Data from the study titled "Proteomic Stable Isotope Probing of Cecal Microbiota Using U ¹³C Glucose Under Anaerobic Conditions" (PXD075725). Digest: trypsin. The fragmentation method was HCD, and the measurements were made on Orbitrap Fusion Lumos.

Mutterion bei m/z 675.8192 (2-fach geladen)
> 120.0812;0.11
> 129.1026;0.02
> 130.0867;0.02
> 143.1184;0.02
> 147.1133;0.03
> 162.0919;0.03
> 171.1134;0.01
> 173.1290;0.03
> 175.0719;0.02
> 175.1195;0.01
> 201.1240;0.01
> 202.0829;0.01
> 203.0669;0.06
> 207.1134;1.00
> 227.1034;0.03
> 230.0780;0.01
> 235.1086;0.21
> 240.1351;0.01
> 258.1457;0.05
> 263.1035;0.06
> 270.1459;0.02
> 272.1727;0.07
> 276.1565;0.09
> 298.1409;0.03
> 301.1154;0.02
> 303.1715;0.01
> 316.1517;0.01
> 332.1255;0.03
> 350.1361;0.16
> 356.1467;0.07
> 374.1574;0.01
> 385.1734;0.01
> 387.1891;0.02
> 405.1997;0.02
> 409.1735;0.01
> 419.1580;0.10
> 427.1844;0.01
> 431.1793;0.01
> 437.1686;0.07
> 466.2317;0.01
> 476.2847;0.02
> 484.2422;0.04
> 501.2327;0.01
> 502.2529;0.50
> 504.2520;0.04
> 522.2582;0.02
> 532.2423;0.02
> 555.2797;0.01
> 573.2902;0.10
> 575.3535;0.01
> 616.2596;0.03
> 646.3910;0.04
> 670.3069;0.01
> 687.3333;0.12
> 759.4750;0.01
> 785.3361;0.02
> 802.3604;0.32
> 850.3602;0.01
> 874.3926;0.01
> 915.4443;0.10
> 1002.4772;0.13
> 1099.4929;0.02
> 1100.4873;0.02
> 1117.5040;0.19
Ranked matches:
- NSDDC[Carbamidomethyl]IAVTTVR (prob. 0.90)
Mods: carbamidomethylation on C5 | Molecular formula: C53H91N17O22S | Calculated mass: 1349.6245 Da | Precursor error: -0.5 ppm | Explained intensity: 2% | Bond coverage: 6 of 11 | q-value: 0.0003 | Residues whose order the peaks leave open: N1-S2, D3-C5, T9-V11
Matched peaks:
- y6, 646.3910
- y4, 476.2847
- b2, 202.0829
- y5, 575.3535
- y7, 759.4750
- y1, 175.1195